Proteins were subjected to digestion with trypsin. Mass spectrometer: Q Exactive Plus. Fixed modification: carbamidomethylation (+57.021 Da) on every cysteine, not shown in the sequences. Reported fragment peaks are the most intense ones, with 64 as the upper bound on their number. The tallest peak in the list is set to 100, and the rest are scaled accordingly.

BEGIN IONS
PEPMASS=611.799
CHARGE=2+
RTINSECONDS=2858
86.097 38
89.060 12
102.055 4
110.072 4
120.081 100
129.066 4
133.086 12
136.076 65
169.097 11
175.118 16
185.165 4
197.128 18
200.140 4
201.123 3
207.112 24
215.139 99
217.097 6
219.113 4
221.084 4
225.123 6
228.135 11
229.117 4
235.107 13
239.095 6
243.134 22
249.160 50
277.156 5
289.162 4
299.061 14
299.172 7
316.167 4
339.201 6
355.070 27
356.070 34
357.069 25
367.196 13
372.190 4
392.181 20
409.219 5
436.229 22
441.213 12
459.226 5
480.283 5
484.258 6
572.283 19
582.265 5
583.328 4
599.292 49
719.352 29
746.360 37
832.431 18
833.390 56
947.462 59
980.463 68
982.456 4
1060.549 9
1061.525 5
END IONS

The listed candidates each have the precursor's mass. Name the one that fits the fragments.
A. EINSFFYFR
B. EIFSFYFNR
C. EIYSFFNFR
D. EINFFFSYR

The answer is B.

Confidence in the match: very high, 99%
Fragment ions: 86.097 [Imm-L/I], 102.055 [a1], 120.081 [Imm-F], 136.076 [Imm-Y], 175.118 [y1], 207.112 [internal FS-28], 215.139 [a2], 217.097 [internal FS-18], 225.123 [b2-18], 235.107 [internal FS], 243.134 [b2], 289.162 [y2], 372.190 [b3-18], 436.229 [y3], 459.226 [b4-18], 582.265 [y4-17], 599.292 [y4], 746.360 [y5], 833.390 [y6], 980.463 [y7]